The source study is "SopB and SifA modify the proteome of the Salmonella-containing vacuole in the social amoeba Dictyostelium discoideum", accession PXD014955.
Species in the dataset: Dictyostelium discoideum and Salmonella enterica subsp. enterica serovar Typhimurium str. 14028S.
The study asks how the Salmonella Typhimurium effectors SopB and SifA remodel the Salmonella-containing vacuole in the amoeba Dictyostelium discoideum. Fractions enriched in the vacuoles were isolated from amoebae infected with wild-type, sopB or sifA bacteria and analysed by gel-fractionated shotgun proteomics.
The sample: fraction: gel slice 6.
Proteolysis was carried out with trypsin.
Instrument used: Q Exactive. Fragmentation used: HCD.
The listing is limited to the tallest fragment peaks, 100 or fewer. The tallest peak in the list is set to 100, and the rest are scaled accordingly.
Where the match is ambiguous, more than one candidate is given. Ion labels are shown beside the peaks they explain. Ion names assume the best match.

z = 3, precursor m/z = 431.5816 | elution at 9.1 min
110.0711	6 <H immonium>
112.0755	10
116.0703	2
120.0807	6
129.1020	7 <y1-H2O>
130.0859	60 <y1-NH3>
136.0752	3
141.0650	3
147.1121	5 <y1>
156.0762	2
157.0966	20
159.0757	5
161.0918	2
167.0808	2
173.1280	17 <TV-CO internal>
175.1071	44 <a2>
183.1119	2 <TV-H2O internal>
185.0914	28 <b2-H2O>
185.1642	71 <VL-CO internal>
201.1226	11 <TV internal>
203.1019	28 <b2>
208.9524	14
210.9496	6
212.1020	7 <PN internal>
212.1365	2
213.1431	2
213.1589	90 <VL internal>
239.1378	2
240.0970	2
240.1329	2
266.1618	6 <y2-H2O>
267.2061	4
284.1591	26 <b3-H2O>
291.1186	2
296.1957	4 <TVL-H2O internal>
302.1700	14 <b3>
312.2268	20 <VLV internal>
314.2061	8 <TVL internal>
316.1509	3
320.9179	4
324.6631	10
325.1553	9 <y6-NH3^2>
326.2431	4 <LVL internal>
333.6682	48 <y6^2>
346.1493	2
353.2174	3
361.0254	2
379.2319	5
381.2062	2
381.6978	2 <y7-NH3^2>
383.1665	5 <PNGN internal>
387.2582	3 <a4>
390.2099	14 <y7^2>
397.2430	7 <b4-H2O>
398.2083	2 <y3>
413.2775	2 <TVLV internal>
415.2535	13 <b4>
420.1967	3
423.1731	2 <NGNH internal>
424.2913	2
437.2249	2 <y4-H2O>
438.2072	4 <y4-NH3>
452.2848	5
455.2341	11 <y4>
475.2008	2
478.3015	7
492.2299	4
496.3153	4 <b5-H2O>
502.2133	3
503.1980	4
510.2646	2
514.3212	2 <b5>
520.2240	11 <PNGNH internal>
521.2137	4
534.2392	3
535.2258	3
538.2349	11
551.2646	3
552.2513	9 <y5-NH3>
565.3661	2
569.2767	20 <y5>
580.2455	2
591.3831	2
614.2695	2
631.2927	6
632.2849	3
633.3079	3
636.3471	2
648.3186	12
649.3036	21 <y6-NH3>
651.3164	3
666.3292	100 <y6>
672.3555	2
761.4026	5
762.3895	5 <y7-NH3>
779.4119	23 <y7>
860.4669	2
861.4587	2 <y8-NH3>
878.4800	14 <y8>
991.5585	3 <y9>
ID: TTVLVLPNGNHK
Probability: 0.99
Also possible: n/a
PTMs: none
Calculated mass: 1291.7248 Da
Intensity explained: 78%
Backbone bonds with an ion: 9 of 11
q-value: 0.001
Protein: Proliferation-associated protein A (prlA, Q1ZXG4)
Taxon: Dictyostelium discoideum
Measured neutral mass: 1291.723 Da
Residues the ladder does not order: N10-H11